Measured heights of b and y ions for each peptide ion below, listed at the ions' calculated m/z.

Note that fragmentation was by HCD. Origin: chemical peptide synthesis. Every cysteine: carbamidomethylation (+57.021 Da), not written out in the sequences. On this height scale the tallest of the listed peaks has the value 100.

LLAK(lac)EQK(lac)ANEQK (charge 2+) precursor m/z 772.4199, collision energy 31
- 147.113; 42 y1
- 227.175; 93 b2
- 275.171; 20 y2
- 298.213; 9 b3
- 395.209; 3 y6²⁺
- 498.329; 15 b4
- 518.257; 48 y4
- 589.294; 50 y5
- 623.817; 35 y9²⁺
- 627.371; 7 b5
- 635.338; 8 b10²⁺
- 715.878; 6 y11²⁺
- 755.430; 6 b6
- 789.410; 44 y6
- 917.469; 29 y7
- 955.546; 16 b7
- 1026.583; 5 b8
- 1046.511; 100 y8
- 1140.626; 6 b9
- 1246.627; 35 y9
- 1269.668; 2 b10
- 1317.664; 47 y10
- 1430.749; 3 y11

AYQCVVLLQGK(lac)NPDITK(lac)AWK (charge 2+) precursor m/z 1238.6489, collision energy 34
- 147.113; 39 y1
- 235.108; 22 b2
- 333.192; 33 y2
- 363.166; 33 b3
- 404.229; 43 y3
- 604.345; 30 y4
- 705.393; 64 y5
- 818.477; 41 y6
- 1030.557; 100 y8
- 1144.600; 32 y9
- 1401.737; 57 y11
- 1529.796; 46 y12

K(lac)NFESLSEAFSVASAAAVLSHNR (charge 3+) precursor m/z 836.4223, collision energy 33
- 175.119; 39 y1
- 289.162; 8 y2
- 315.166; 65 b2
- 434.243; 7 y8²⁺
- 462.235; 28 b3
- 513.253; 34 y4
- 539.756; 11 b9²⁺
- 591.277; 8 b4
- 626.337; 34 y5
- 641.847; 11 y13²⁺
- 715.381; 11 y14²⁺
- 725.405; 20 y6
- 796.442; 35 y7
- 858.937; 11 y17²⁺
- 867.480; 55 y8
- 938.517; 31 y9
- 958.995; 9 y19²⁺
- 1007.468; 9 b8
- 1023.516; 13 y20²⁺
- 1025.549; 71 y10
- 1096.586; 100 y11
- 1195.654; 23 y12
- 1282.686; 45 y13
- 1429.755; 14 y14
- 1500.792; 14 y15

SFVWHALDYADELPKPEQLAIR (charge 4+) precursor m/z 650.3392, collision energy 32
- 175.119; 14 y1
- 235.108; 65 b2
- 288.203; 5 y2
- 334.176; 19 b3
- 359.240; 13 y3
- 365.216; 8 y6²⁺
- 413.743; 18 y7²⁺
- 472.324; 12 y4
- 477.790; 11 y8²⁺
- 478.735; 2 b8²⁺
- 520.255; 7 b4
- 526.317; 87 y9²⁺
- 560.267; 1 b9²⁺
- 582.859; 31 y10²⁺
- 595.785; 1 b10²⁺
- 600.383; 10 y5
- 624.335; 54 y16³⁺
- 647.380; 25 y11²⁺
- 653.299; 5 b11²⁺
- 657.314; 10 b5
- 693.701; 22 y18³⁺
- 704.893; 56 y12²⁺
- 740.412; 57 y13²⁺
- 755.727; 20 y19³⁺
- 788.750; 1 y20³⁺
- 821.944; 20 y14²⁺
- 826.478; 100 y7
- 837.773; 8 y21³⁺
- 841.436; 19 b7
- 879.457; 9 y15²⁺
- 935.999; 24 y16²⁺
- 954.573; 9 y8
- 956.462; 40 b8
- 971.518; 24 y17²⁺
- 1040.047; 9 y18²⁺
- 1051.626; 62 y9
- 1119.526; 13 b9
- 1164.710; 3 y10
- 1190.563; 9 b10
- 1293.753; 4 y11
- 1408.779; 1 y12
- 1434.632; 1 b12
- 1547.717; 1 b13

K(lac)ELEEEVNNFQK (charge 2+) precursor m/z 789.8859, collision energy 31
- 147.113; 77 y1
- 275.171; 22 y2
- 330.166; 100 b2
- 422.240; 14 y3
- 443.250; 46 b3
- 465.227; 7 b7²⁺
- 522.248; 3 b8²⁺
- 536.283; 5 y4
- 572.293; 8 b4
- 650.326; 11 y5
- 701.335; 16 b5
- 749.394; 24 y6
- 830.378; 4 b6
- 878.437; 22 y7
- 1007.479; 22 y8
- 1043.489; 1 b8
- 1136.522; 33 y9
- 1157.532; 1 b9
- 1249.606; 40 y10
- 1378.649; 19 y11

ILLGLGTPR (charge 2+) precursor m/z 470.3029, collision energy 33
- 175.119; 8 y1
- 227.175; 42 b2
- 272.166; 7 y5²⁺
- 272.172; 7 y2
- 357.219; 2 y7²⁺
- 373.219; 2 y3
- 397.281; 3 b4
- 430.241; 25 y4
- 543.325; 12 y5
- 600.346; 74 y6
- 713.430; 100 y7
- 826.515; 17 y8

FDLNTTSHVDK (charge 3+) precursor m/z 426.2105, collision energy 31
- 147.113; 65 y1
- 249.637; 7 y4²⁺
- 262.140; 63 y2
- 263.103; 100 b2
- 293.153; 14 y5²⁺
- 343.677; 6 y6²⁺
- 361.208; 59 y3
- 376.187; 20 b3
- 394.201; 12 y7²⁺
- 451.222; 40 y8²⁺
- 498.267; 33 y4
- 507.764; 24 y9²⁺
- 565.278; 16 y10²⁺
- 585.299; 66 y5
- 686.347; 79 y6
- 692.325; 3 b6
- 787.394; 75 y7
- 901.437; 65 y8

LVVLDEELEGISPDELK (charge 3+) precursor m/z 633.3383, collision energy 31
- 147.113; 55 y1
- 195.123; 62 y3²⁺
- 213.160; 20 b2
- 260.197; 42 y2
- 301.163; 25 y5²⁺
- 312.228; 8 b3
- 344.679; 20 y6²⁺
- 401.221; 41 y7²⁺
- 425.312; 25 b4
- 504.266; 10 y4
- 540.339; 19 b5
- 601.319; 28 y5
- 615.317; 27 y11²⁺
- 669.382; 6 b6
- 688.351; 100 y6
- 801.435; 20 y7
- 858.457; 72 y8
- 911.508; 5 b8
- 987.499; 18 y9
- 1100.583; 6 y10

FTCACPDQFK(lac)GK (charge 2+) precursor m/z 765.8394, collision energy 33
- 147.113; 10 y1
- 204.134; 18 y2
- 249.123; 10 b2
- 404.250; 32 y3
- 551.319; 18 y4
- 679.377; 13 y5
- 794.404; 7 y6
- 891.457; 100 y7

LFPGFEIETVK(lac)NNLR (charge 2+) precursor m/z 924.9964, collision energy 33
- 175.119; 35 y1
- 261.160; 10 b2
- 288.203; 11 y2
- 402.246; 8 y3
- 516.289; 26 y4
- 716.405; 33 y5
- 794.920; 30 y13²⁺
- 815.473; 31 y6
- 916.521; 62 y7
- 1045.564; 100 y8
- 1158.648; 63 y9
- 1287.690; 38 y10
- 1434.759; 17 y11
- 1491.780; 28 y12
- 1588.833; 28 y13

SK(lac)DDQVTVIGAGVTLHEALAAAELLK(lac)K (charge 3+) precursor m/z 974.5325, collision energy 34
- 147.113; 16 y1
- 288.155; 100 b2
- 347.229; 97 y2
- 403.182; 64 b3
- 460.313; 35 y3
- 473.230; 3 b8²⁺
- 518.209; 32 b4
- 573.397; 24 y4
- 646.268; 29 b5
- 683.390; 17 y12²⁺
- 702.440; 15 y5
- 739.932; 6 y13²⁺
- 745.336; 24 b6
- 773.477; 17 y6
- 790.456; 8 y14²⁺
- 839.991; 3 y15²⁺
- 844.514; 24 y7
- 846.384; 6 b7
- 868.501; 13 y16²⁺
- 904.020; 15 y17²⁺
- 915.551; 34 y8
- 932.531; 53 y18²⁺
- 945.452; 7 b8
- 989.073; 50 y19²⁺
- 1028.635; 20 y9
- 1038.607; 16 y20²⁺
- 1058.536; 4 b9
- 1089.131; 63 y21²⁺
- 1099.672; 34 y10
- 1138.665; 20 y22²⁺
- 1202.694; 5 y23²⁺
- 1228.715; 36 y11
- 1317.721; 14 y25²⁺
- 1365.774; 51 y12
- 1478.858; 18 y13
- 1579.905; 33 y14
- 1678.974; 6 y15
- 1735.995; 13 y16
- 1807.032; 4 y17
- 1864.054; 25 y18
- 1977.138; 5 y19

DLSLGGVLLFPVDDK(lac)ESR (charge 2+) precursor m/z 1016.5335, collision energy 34
- 175.119; 68 y1
- 229.118; 57 b2
- 262.151; 22 y2
- 316.150; 31 b3
- 591.310; 61 y4
- 642.346; 18 b7
- 706.337; 46 y5
- 745.398; 18 y12²⁺
- 920.432; 12 y7
- 1164.553; 100 y9
- 1277.637; 60 y10
- 1390.721; 43 y11

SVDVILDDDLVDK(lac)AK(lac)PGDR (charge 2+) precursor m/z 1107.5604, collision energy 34
- 175.119; 35 y1
- 187.108; 16 b2
- 302.135; 45 b3
- 401.203; 31 b4
- 444.220; 100 y4
- 514.287; 11 b5
- 627.371; 4 b6
- 644.336; 18 y5
- 715.373; 12 y6
- 915.489; 22 y7
- 1030.516; 21 y8
- 1085.536; 4 b10
- 1129.585; 15 y9
- 1242.669; 10 y10
- 1357.696; 7 y11
- 1472.723; 10 y12
- 1587.750; 24 y13
- 1700.834; 15 y14
- 1813.918; 5 y15